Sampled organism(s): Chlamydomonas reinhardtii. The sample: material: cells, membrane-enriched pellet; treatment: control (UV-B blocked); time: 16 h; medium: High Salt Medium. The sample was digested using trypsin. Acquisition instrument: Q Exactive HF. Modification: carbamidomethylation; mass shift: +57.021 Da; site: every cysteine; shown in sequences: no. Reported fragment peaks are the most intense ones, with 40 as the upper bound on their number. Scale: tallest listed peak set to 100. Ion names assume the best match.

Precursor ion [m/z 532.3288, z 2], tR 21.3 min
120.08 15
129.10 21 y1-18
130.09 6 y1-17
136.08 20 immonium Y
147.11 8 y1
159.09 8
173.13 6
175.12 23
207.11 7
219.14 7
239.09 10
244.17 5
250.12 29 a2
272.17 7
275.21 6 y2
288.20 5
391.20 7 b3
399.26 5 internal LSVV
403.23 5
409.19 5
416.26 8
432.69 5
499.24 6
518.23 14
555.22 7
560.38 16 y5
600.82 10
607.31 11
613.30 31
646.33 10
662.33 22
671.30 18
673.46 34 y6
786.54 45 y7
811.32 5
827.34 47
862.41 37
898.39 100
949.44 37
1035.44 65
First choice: NYILSVVKK
ID confidence: 0.99
Mods: none; Precursor error: -0.6 ppm; Protein match: T-complex protein 1 subunit delta (CHLRE_05g234639v5, A0A2K3DSK9); Position in protein: 269-277; Protein's organism: Chlamydomonas reinhardtii; Measured neutral mass: 1062.643 Da